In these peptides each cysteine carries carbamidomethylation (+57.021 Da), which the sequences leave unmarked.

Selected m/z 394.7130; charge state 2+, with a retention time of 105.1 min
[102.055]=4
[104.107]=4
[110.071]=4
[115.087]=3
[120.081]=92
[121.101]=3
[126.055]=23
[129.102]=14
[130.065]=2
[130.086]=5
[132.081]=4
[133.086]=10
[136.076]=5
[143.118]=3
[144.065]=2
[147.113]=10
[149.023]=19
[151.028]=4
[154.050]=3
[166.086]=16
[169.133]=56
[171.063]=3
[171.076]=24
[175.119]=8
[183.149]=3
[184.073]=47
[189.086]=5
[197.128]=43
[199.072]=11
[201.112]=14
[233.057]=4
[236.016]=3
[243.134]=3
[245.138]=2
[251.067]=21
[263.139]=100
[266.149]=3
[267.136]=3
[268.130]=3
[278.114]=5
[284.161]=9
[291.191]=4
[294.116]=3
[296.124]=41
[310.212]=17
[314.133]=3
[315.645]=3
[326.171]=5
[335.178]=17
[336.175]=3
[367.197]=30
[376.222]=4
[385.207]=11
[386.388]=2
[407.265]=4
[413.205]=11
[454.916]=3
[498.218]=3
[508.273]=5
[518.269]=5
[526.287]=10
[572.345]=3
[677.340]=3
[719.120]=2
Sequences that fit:
1. ESPVLPF: strong
Modified residues: none; Chemical formula: C38H57N7O11; Error: -0.2 ppm; Share of listed intensity explained: 44%; Bonds covered: 5 of 6; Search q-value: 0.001; Protein: peptidylprolyl isomerase (D9Q98_005486, A0A9D4TM31); Location: 327-333; Organism: Chlorella vulgaris
Peak identities: 102.055 = a1, 120.081 = imm. F, 166.086 = y1, 189.086 = a2, 199.072 = b2-H2O, 263.139 = y2, 266.149 = int SPV-H2O, 284.161 = int SPV, 296.124 = b3-H2O, 310.212 = int PVL, 314.133 = b3, 376.222 = y3, 385.207 = a4, 407.265 = int PVLP, 413.205 = b4, 508.273 = b5-H2O, 526.287 = b5, 572.345 = y5

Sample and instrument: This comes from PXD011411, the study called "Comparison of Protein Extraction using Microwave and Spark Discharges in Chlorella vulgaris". The sample is from Chlorella vulgaris. Sample details: material: whole cells; treatment: spark discharge; extract: pellet; time: directly processed. Proteolysis: trypsin. MS2 spectra: HCD, acquired on Q Exactive.